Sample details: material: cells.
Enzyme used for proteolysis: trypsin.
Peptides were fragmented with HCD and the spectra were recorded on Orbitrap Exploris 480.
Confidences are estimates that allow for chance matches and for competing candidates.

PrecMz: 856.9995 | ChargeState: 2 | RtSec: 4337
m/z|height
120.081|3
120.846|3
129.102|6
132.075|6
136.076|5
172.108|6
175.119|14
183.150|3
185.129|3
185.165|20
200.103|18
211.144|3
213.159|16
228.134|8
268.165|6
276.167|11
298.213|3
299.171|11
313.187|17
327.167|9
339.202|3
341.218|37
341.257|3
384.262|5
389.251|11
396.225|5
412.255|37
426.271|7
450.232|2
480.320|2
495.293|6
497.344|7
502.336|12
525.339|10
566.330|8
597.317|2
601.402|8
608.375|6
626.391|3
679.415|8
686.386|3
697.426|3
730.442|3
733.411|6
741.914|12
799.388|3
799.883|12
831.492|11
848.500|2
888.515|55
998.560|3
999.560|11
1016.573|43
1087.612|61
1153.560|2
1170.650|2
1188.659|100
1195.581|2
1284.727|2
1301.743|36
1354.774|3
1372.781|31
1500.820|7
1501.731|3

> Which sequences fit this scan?
LVQALTAQGTEVLLTR
Certainty: 99%

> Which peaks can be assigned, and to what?
172.108,internal-QA-CO
175.119,y1
185.129,internal-AL
185.165,a2
200.103,internal-QA
213.159,b2
228.134,internal-VQ
276.167,y2
299.171,internal-VQA
313.187,internal-QAL
341.218,b3
384.262,a4
389.251,y3
412.255,b4
497.344,a5
502.336,y4
525.339,b5
601.402,y5
608.375,b6-H2O
626.391,b6
679.415,b7-H2O
697.426,b7
730.442,y6
741.914,y14-H2O^2
831.492,y7
888.515,y8
998.560,y9-H2O
1016.573,y9
1087.612,y10
1170.650,y11-H2O
1188.659,y11
1284.727,y12-NH3
1301.743,y12
1354.774,y13-H2O
1372.781,y13

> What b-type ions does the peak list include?
b2, b3, b4, b5, b6 and b7.

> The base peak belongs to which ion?
m/z 1188.659 is labelled y11, which refers to the last 11 residues (TAQGTEVLLTR), charge 1+.

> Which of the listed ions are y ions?
y1, y2, y3, y4, y5, y6, y7, y8, y9, y10, y11, y12 and y13.

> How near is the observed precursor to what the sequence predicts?
The error is +0.7 ppm, given a calculated m/z of 856.9989.